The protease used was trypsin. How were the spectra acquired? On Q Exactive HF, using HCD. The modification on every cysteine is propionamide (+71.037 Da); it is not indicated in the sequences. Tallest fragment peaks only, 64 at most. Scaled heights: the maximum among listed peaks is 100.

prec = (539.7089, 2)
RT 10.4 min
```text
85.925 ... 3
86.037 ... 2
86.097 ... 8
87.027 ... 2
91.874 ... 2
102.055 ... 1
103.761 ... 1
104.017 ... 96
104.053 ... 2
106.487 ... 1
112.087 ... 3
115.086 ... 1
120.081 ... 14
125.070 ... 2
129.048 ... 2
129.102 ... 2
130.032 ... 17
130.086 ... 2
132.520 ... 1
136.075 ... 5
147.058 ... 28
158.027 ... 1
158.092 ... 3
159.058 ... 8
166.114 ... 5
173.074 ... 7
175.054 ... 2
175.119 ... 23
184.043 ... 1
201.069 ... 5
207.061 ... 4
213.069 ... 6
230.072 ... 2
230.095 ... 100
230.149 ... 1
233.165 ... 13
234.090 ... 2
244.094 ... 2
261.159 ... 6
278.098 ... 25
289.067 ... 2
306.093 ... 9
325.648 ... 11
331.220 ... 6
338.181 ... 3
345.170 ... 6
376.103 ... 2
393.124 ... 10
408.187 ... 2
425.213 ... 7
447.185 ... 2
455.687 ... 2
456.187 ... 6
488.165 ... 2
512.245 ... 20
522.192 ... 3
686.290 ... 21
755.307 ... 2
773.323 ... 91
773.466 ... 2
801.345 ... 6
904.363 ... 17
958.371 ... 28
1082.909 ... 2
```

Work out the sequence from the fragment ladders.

Precursor at m/z 539.7089 and 2+, hence neutral mass 1077.403 Da.

y ions read from the C-terminal end; the starting point is water plus a proton (19.018):
y1 175.119: +156.101 = R
y2 338.181: +163.062 = Y
y3 425.213: +87.032 = S
y4 512.245: +87.032 = S
y5 686.290: +174.045 = C(+71.04)
y6 773.323: +87.033 = S
y7 904.363: +131.040 = M
Step from the final y ion to the whole peptide (MH+): 174.05 = C(+71.04)

b ladder (N-terminus first), start = proton (1.007):
b2 306.093: +305.086 = a gap that could be C(+71.04) + M
b3 393.124: +87.031 = S

Result: CMSCSSYR, 1077.404 Da (calculated).

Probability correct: 0.99
Ions assigned: 175.119 y1 +R, 338.181 y2 +Y, 425.213 y3 +S, 512.245 y4 +S, 686.290 y5 +C, 773.323 y6 +S, 904.363 y7 +M, 306.093 b2 +CM, 393.124 b3 +S, 158.092 y1-NH3, 408.187 y3-NH3, 755.307 y6-H2O, 147.058 a1, 278.098 a2, 104.053 imm(M), 112.087 imm(R-NH3), 136.075 imm(Y)